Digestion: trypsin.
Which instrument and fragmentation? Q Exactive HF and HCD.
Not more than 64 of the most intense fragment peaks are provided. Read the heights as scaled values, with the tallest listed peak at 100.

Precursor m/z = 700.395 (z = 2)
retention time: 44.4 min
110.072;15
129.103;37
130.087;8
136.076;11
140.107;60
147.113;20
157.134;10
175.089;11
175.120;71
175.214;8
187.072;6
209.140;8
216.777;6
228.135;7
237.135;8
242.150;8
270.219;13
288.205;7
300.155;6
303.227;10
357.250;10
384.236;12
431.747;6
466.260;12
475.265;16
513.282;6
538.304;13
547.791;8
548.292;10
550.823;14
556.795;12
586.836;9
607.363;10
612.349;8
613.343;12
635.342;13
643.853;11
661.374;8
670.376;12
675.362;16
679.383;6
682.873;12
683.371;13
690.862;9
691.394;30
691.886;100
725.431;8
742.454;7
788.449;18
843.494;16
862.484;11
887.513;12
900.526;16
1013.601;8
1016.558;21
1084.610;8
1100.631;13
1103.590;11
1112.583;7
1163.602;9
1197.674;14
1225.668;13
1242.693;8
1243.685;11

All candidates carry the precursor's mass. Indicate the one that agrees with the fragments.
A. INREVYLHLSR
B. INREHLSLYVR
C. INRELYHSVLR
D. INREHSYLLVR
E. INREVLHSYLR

E. Matched b and y ion counts: 12 for A, 10 for B, 13 for C, 10 for D and 21 for E.

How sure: 0.99
Annotation:
110.072,imm. H
136.076,imm. Y
175.120,y1+
228.135,b2+
288.205,y2+
384.236,b3+
431.747,b7++
466.260,b8-H2O++
475.265,b8++
513.282,b4+
538.304,y4+
547.791,b9-H2O++
548.292,b9-NH3++
556.795,b9++
586.836,y9++
612.349,b5+
613.343,b10++
635.342,y10-NH3++
643.853,y10++
675.362,y5+
691.394,prec-H2O++
691.886,prec-NH3++
725.431,b6+
788.449,y6+
862.484,b7+
887.513,y7+
1016.558,y8+
1112.583,b9+
1197.674,a10+
1225.668,b10+